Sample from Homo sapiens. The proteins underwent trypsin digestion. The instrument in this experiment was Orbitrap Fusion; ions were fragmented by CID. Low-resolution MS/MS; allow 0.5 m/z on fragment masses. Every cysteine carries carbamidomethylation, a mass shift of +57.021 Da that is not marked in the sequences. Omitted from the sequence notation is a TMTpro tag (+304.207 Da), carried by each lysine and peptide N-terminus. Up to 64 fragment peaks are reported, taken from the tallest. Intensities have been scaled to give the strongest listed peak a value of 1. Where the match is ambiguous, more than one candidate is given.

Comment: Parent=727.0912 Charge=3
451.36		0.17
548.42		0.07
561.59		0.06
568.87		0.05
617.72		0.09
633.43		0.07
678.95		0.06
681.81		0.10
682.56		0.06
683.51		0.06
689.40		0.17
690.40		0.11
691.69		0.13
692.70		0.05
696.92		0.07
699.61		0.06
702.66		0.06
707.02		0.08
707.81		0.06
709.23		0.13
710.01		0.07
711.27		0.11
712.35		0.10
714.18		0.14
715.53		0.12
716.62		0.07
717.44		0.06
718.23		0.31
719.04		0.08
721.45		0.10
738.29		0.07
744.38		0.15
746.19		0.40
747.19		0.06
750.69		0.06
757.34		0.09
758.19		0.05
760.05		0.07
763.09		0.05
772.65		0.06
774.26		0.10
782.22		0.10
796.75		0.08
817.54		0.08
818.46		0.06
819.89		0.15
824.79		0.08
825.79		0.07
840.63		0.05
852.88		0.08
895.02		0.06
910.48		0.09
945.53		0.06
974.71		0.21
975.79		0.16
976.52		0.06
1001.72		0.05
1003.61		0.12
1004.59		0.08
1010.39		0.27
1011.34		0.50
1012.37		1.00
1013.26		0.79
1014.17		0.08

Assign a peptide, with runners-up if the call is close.
GLVDKLQALTGNEGR
Estimated confidence: firm

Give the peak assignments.
y6 (633.43), y8 (817.54), y9 (945.53), b4 (689.40), b7++ (681.81), b9++ (774.26), b12++ (910.48), b13++ (974.71), y11++ or y7 (746.19), y13++ or b11++ (852.88), prec-H2O+++ (721.45)

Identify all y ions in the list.
y6, y8 and y9.